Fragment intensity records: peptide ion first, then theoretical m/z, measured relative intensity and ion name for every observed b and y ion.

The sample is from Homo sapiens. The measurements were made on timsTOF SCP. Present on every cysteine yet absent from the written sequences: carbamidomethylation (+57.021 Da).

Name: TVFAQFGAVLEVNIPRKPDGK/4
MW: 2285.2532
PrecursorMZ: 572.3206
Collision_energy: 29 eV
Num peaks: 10
562.333 62 y10++
626.854 61 y11++
683.396 100 y12++
768.449 55 y14++
797.463 75 y7
822.414 38 b8
870.494 21 y16++
934.523 76 y17++
970.042 55 y18++
1024.590 35 y9

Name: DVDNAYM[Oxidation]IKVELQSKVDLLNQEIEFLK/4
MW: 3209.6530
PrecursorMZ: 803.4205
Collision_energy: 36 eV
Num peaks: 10
407.265 100 y3
510.772 82 y8++
515.210 49 b5
567.314 75 y9++
649.392 47 y5
778.435 39 y6
838.467 91 y14++
875.938 58 b15++
1096.069 55 b19++
1407.682 59 b12

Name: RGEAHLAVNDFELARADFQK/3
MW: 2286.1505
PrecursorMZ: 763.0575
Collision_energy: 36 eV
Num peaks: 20
368.198 100 b7++
382.706 10 y6++
417.733 53 b8++
422.240 38 y3
474.754 49 b9++
532.268 41 b10++
539.288 68 y9++
551.268 51 b5
605.802 92 b11++
612.822 58 y10++
664.353 60 b6
670.323 55 b12++
670.336 55 y11++
764.405 65 y6
835.442 48 y7
875.953 30 b16++
933.466 60 b17++
948.501 11 b9
948.526 12 y8
1063.528 31 b10

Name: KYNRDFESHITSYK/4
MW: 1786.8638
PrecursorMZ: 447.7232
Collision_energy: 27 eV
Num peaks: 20
292.166 30 b2
306.174 40 y5++
310.176 51 y2
374.703 33 y6++
397.208 46 y3
412.706 49 b6++
498.256 100 y4
520.743 39 b8++
556.275 41 y9++
562.310 24 b4
589.273 80 b9++
611.340 68 y5
645.815 42 b10++
677.337 4 b5
739.855 39 b12++
748.399 32 y6
748.860 42 y12++
835.431 27 y7
953.448 38 b7
1040.480 20 b8

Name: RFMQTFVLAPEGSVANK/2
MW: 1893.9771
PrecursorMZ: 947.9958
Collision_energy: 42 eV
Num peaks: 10
261.156 91 y2
332.193 70 y3
431.261 76 y4
575.315 51 y6
801.410 100 y8
811.392 81 b6
872.447 46 y9
910.460 96 b7
1023.544 56 b8
1094.582 62 b9

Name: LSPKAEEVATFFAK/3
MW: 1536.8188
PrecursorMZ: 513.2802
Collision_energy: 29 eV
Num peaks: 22
218.150 29 y2
313.679 46 b6++
365.218 100 y3
426.271 24 b4
497.308 42 b5
512.287 42 y4
513.777 41 b10++
613.334 52 y5
620.832 45 y11++
626.351 41 b6
660.845 28 b12++
669.359 44 y12++
684.372 52 y6
712.875 37 y13++
755.393 36 b7
783.440 30 y7
854.462 30 b8
912.483 22 y8
925.499 16 b9
1041.525 20 y9
1112.562 8 y10
1173.615 23 b11

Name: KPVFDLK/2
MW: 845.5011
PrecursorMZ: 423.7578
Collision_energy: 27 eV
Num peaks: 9
260.197 51 y2
325.223 55 b3
375.224 40 y3
472.292 39 b4
522.292 76 y4
587.319 42 b5
621.361 31 y5
700.403 79 b6
718.413 100 y6

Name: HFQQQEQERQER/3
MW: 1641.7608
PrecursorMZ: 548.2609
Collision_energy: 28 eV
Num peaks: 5
432.220 25 y3
588.321 20 y4
615.795 33 y9++
679.824 27 y10++
753.358 100 y11++

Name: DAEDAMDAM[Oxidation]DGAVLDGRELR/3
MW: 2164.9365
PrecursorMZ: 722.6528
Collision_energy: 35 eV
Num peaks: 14
288.203 81 y2
315.688 77 y5++
316.114 51 b3
431.141 36 b4
502.178 35 b5
543.307 66 y10++
600.820 50 y11++
630.368 31 y5
709.856 41 y13++
767.370 54 y14++
832.890 100 y15++
868.409 73 y16++
925.922 54 y17++
1533.733 5 y14